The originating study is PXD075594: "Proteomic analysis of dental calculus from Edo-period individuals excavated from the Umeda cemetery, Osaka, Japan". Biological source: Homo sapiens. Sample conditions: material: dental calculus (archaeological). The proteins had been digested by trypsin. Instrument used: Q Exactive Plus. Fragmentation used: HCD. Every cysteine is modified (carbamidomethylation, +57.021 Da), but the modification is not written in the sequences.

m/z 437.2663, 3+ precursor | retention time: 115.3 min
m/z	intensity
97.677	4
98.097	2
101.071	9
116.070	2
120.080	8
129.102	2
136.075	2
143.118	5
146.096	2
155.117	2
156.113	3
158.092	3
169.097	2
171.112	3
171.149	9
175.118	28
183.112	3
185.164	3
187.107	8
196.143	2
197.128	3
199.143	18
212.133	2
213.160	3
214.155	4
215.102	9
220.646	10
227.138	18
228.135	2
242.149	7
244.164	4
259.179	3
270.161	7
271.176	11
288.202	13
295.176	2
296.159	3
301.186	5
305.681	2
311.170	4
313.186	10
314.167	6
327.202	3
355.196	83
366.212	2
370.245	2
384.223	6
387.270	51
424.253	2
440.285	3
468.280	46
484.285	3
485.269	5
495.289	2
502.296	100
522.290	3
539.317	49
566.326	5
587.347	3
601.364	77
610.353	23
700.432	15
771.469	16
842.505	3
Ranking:
1) [Delta:H(2)C(2)]-TVQIAAVVDVIR (0.90)
PTMs: an acetaldehyde adduct on the N-terminus; Calculated monoisotopic mass: 1308.7765 Da; Error: +0.4 ppm; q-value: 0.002; Observed mass: 1308.777 Da
What each peak is: y4 (502.296); b3 (355.196); y5 (601.364); y3 (387.270); b5 (539.317); b4 (468.280); y1 (175.118); b6 (610.353); b2 (227.138); a2 (199.143); y7 (771.469); y6 (700.432); y2 (288.202); y2-NH3 (271.176); internal QIA (313.186); internal VD (215.102); imm(Q) (101.071); internal VD-CO (187.107); internal QI (242.149); internal VVD (314.167); internal QIAA (384.223); internal AV-CO (143.118); y5(2+) (301.186); y4-NH3 (485.269); internal QI-CO (214.155); b5-NH3 (522.290); a4 (440.285); internal VI (213.160); internal VI-CO (185.164); y1-NH3 (158.092); a3 (327.202); internal AV (171.112); y8 (842.505); y4-H2O (484.285); y3-NH3 (370.245); internal VQ (228.135)